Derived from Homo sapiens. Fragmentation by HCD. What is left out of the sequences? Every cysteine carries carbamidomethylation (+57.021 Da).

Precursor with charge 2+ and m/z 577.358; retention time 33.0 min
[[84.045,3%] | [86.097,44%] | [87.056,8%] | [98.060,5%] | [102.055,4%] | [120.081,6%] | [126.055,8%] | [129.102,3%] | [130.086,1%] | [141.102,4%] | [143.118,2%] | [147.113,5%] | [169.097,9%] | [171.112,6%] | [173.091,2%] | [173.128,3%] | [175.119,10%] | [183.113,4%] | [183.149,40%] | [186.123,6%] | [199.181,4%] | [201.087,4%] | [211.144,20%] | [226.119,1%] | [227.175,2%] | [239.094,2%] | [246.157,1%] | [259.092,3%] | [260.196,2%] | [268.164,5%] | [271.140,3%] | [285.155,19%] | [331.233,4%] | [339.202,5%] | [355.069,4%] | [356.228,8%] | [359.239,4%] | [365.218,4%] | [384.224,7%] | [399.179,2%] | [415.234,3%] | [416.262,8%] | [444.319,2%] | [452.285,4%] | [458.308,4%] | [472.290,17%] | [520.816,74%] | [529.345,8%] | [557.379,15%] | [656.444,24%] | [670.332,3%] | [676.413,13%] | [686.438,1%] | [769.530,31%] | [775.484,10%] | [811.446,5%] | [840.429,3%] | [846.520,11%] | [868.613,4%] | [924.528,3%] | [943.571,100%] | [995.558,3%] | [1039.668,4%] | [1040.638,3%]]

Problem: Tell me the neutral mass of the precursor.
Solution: The m/z less the proton mass (1.00728), all multiplied by 2, is 1152.701 Da.

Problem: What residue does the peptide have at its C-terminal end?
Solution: R = arginine.

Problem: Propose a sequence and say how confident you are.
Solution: LPPAVFLGLAR
Posterior probability: 99%

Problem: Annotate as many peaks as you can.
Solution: 175.119 = y1, 246.157 = y2, 359.239 = y3, 416.262 = y4, 529.345 = y5, 676.413 = y6, 775.484 = y7, 846.520 = y8, 943.571 = y9, 472.290 = y9++, 520.816 = y10++, 211.144 = b2, 183.149 = a2, 141.102 = int(PA-CO), 143.118 = int(AV-CO), 169.097 = int(PA), 171.112 = int(AV), 268.164 = int(PAV), 365.218 = int(PPAV), 415.234 = int(PAVF), 86.097 = immonium L/I, 120.081 = immonium F

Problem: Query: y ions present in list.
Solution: y1, y2, y3, y4, y5, y6, y7, y8, y9 and y10.

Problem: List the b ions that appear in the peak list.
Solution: b2.

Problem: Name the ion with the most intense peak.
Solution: The signal at m/z 943.571 corresponds to y9, namely the last 9 residues (PAVFLGLAR), charge 1+.